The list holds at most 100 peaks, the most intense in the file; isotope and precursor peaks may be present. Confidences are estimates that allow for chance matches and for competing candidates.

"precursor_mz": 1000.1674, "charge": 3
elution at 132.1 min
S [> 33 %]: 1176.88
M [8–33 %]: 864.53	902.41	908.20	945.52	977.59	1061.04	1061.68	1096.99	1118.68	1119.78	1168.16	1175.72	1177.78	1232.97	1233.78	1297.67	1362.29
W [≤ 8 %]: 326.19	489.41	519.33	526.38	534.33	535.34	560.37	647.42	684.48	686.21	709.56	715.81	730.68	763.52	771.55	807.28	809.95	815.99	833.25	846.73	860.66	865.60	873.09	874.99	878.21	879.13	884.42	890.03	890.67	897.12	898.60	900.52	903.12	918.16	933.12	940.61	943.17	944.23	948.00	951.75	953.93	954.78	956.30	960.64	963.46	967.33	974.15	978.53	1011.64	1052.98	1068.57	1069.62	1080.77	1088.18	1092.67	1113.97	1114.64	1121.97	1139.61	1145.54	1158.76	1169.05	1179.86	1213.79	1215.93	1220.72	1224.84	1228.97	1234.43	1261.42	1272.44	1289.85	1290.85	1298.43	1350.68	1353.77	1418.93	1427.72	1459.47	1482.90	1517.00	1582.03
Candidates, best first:
1. YLQEIC(cam)AVDQDFVKNPDVTVE(cam)AFLK (40%)
2. YLQEIC(cam)AVDQDFVKNPDVTVEAFLK(cam) (25%)
Positional isomers that this scan does not fully resolve.
Peak labels (best match):
m/z 763.52: y6
m/z 864.53: y7
m/z 1175.72: y10
m/z 1289.85: y11
m/z 709.56: y12++
m/z 1517.00: y13
m/z 890.03: y15++
m/z 1011.64: y17++
m/z 1061.04: y18++
m/z 1096.99: y19++
m/z 1176.88: y20++
m/z 1232.97: y21++
m/z 1297.67: y22++
m/z 908.20: y23+++
m/z 534.33: b4
m/z 977.59: b8
m/z 1092.67: b9
m/z 1220.72: b10
m/z 1118.68: b19++
m/z 902.41: y23-H2O+++
m/z 535.34: b4 M+1
m/z 865.60: y7 M+1
m/z 978.53: b8 M+1
m/z 1290.85: y11 M+1

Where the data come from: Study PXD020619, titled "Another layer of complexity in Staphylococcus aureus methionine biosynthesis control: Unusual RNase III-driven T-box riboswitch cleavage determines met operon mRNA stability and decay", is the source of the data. Source organism: Staphylococcus aureus subsp. aureus str. Newman. Recorded for this sample: strain: Newman; material: cells; medium: chemically defined medium without methionine; treatment: methionine addition after methionine deprivation; dose: 10 mM methionine; time: 60 min after methionine addition; method: Orbitrap Elite, label-free. Protease for the digest: trypsin. The experiment used CID for fragmentation. Fragment tolerance: 0.5 m/z.